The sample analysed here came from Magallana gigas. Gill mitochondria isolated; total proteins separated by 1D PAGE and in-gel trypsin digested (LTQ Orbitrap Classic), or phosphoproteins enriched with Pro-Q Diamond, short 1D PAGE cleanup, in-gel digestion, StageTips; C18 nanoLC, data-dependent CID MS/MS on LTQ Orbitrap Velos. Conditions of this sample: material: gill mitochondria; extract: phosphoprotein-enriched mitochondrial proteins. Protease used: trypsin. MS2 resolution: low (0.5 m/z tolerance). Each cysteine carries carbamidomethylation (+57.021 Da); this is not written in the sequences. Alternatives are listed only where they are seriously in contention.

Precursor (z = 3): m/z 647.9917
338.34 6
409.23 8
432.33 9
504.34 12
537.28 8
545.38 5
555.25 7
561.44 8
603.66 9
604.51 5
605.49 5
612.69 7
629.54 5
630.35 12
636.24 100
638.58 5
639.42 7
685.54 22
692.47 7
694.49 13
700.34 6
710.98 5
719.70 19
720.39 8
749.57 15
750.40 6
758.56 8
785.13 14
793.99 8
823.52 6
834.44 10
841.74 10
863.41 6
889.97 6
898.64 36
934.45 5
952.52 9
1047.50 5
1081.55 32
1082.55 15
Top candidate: ELLAQYGFDADNTPFIK
Reliability: almost certain, 99%
Precursor mass error: +0.7 ppm
Bonds covered: 5 of 16
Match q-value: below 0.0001
Precursor neutral mass: 1940.953 Da
Residues the ladder does not order: E1-L3, A4-Q5, Y6-A10, D11-T13, P14-I16
Fragment annotation:
338.34 6 b3-H2O
409.23 8 b4-H2O
432.33 9 unassigned
504.34 12 y4
537.28 8 b5-H2O
545.38 5 unassigned
555.25 7 b5
561.44 8 unassigned
603.66 9 unassigned
604.51 5 unassigned
605.49 5 unassigned
612.69 7 unassigned
629.54 5 unassigned
630.35 12 unassigned
636.24 100 unassigned
638.58 5 unassigned
639.42 7 unassigned
685.54 22 y12-H2O 2+
692.47 7 unassigned
694.49 13 y12 2+
700.34 6 b6-H2O
710.98 5 b13-H2O 2+
719.70 19 b13 2+ or y6
720.39 8 unassigned
749.57 15 y13-H2O 2+
750.40 6 unassigned
758.56 8 unassigned
785.13 14 y14-H2O 2+
793.99 8 y14 2+
823.52 6 unassigned
834.44 10 y7
841.74 10 b15 2+ or y15-H2O 2+
863.41 6 unassigned
889.97 6 unassigned
898.64 36 b16 2+
934.45 5 unassigned
952.52 9 unassigned
1047.50 5 unassigned
1081.55 32 unassigned
1082.55 15 unassigned